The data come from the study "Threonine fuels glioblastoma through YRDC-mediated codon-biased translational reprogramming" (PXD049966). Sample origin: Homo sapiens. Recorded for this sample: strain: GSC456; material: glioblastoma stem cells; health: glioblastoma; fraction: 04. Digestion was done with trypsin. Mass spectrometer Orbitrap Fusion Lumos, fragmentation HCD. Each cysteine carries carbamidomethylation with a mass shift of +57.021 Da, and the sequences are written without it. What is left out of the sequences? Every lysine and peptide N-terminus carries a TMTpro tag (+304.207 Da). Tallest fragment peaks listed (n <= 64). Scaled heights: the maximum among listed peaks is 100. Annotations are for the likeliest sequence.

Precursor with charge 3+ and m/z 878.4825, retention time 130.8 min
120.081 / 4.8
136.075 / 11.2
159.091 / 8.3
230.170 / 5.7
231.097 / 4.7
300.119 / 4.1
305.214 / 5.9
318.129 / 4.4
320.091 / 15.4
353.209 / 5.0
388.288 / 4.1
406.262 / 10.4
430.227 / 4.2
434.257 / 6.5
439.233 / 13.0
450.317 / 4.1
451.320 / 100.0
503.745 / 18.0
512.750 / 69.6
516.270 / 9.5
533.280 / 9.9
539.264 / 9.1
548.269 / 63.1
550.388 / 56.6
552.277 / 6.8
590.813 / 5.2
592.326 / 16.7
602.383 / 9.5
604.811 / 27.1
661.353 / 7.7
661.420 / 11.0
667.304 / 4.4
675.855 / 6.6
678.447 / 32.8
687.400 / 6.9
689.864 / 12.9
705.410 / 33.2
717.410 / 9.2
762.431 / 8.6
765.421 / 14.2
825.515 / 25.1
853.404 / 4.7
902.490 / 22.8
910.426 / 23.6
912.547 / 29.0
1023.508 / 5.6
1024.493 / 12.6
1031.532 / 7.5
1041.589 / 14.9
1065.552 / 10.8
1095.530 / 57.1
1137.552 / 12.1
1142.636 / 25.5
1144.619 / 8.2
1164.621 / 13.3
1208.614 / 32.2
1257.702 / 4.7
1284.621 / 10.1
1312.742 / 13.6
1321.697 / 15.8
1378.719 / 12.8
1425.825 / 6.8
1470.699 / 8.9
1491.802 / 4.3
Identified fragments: 451.32 y1 +K | 550.39 y2 +V | 678.45 y3 +Q | 825.52 y4 +F | 912.55 y5 +S | 1041.59 y6 +E | 1142.64 y7 +T | 1312.74 y9 +GI | 1425.83 y10 +L | 434.26 b1 +E | 592.33 b3 +GT | 705.41 b4 +I | 762.43 b5 +G | 1024.49 b7 +DM[Oxidation] | 1095.53 b8 +A | 1208.61 b9 +I | 1321.70 b10 +L | 1378.72 b11 +G | 1491.80 b12 +I | 661.42 y3-NH3 | 687.40 b4-H2O | 1031.53 b8-CH4SO | 1144.62 b9-CH4SO | 1257.70 b10-CH4SO | 406.26 a1 | 231.10 internal-TE | 300.12 internal-TES-H2O | 318.13 internal-TES | 320.09 internal-GDM[Oxidation] | 120.08 F immonium | 305.21 tag ion
Best candidate: EGTIGDM[Oxidation]AILGITESFQVK
Confidence: firm
Modified residues: oxidation on M7 | Chemical formula: C104[13C]14H195N23[15N]4O37S | Calculated mass: 2632.4279 Da | Explained intensity: 57% | Bond coverage: 16 of 18 | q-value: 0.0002 | Residues whose order the peaks leave open: G2-T3, D6-M7